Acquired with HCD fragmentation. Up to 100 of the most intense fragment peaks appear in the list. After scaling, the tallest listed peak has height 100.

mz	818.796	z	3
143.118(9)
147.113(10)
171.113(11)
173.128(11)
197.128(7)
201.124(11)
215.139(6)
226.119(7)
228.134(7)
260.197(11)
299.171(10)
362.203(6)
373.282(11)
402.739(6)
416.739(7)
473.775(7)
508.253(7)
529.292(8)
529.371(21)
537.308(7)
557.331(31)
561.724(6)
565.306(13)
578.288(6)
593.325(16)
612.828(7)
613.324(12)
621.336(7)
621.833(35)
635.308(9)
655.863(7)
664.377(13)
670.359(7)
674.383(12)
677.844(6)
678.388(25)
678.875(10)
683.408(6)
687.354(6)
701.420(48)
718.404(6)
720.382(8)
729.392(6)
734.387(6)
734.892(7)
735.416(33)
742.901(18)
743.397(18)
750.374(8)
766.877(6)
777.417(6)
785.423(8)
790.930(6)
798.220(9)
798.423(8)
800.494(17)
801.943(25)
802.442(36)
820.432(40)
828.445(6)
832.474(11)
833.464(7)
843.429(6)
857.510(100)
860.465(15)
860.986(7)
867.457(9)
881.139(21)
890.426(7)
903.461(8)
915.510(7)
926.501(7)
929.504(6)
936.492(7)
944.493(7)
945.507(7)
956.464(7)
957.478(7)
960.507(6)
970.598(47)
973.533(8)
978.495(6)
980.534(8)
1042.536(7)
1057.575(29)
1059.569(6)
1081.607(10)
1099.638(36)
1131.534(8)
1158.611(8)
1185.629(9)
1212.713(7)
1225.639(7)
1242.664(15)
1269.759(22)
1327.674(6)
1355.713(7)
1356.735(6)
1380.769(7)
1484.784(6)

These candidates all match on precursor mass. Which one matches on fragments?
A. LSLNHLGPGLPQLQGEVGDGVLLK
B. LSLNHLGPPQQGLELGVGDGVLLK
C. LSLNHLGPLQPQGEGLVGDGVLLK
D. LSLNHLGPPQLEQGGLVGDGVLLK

B (LSLNHLGPPQQGLELGVGDGVLLK). The counts of b and y ions that match are 13 for A, 25 for B, 17 for C and 18 for D.

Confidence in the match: near certain
Peak annotations:
ion	m/z
y9	857.510
y7	701.420
y10	970.598
y11	1099.638
b12²⁺	621.833
b7	735.416
b10	1057.575
b6	678.388
y13	1269.759
y5	529.371
b14²⁺ iso1	743.397
b14²⁺	742.901
y8	800.494
b11²⁺	593.325
b12	1242.664
b5	565.306
b12-NH3²⁺	613.324
y3	373.282
b8	832.474
a2	173.128
int. LG	171.113
y2	260.197
b2	201.124
int. QGL	299.171
y1	147.113
int. LG-CO	143.118
b11	1185.629
b10²⁺	529.292
b12-NH3	1225.639
b14-NH3²⁺ iso1	734.892
b12-H2O²⁺	612.828
int. PPQQGL	621.336
y12	1212.713
int. PQ	226.119
y14-NH3	1380.769
b8²⁺	416.739
int. PPQQG	508.253
int. LN	228.134
b14-NH3²⁺	734.387
b14	1484.784
y7-H2O	683.408
b15-NH3²⁺	790.930